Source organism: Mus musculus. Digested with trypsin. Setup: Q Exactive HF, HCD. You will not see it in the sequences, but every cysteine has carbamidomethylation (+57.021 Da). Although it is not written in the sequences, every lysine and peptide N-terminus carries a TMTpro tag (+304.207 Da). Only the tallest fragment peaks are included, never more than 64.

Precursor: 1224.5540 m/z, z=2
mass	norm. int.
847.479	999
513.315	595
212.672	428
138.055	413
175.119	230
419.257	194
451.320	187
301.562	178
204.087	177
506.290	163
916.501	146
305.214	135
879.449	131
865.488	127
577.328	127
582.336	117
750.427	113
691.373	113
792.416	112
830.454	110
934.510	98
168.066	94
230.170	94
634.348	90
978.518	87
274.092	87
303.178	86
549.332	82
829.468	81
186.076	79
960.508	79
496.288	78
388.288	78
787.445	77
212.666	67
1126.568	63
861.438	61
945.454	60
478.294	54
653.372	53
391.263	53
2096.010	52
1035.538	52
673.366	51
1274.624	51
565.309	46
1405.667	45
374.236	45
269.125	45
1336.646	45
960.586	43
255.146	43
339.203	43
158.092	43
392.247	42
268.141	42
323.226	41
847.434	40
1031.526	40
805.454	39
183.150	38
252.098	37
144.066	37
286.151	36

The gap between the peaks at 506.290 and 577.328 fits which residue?
The gap equals 71.038 and corresponds to alanine (A), which has a residue mass of 71.037.

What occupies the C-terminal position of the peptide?
That is arginine (R).

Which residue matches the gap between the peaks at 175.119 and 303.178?
Observed 128.059, residue mass 128.059, matched to glutamine (Q).

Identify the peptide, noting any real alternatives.
1. NSAGGTSVGWDS[Phospho]PPAS[Phospho]PLQR (0.99)

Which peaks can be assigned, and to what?
y8-H3PO4+: 847.479
y4+: 513.315
y1+: 175.119
b1+: 419.257
b2+: 506.290
cleaved tag: 305.214
b7+: 879.449
b3+: 577.328
y5-H3PO4+: 582.336
y7-H3PO4+: 750.427
b5+: 691.373
b6+: 792.416
b4+: 634.348
b8+: 978.518
y2+: 303.178
a3+: 549.332
b8-H2O+: 960.508
y4-NH3+: 496.288
b7-H2O+: 861.438
y8+: 945.454
a2+: 478.294
y6-H3PO4+: 653.372
a1+: 391.263
b9+: 1035.538
b5-H2O+: 673.366
b12-H3PO4+: 1405.667
b11+: 1336.646
int(PLQ): 339.203
y1-NH3+: 158.092
y2-NH3+: 286.151

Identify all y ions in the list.
y1, y2, y4 and y8.

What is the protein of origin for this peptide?
Alpha-1-syntrophin (Snta1, Q61234), residues 172 to 191.

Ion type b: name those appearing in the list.
b1, b2, b3, b4, b5, b6, b7, b8, b9 and b11.

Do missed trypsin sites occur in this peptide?
Zero.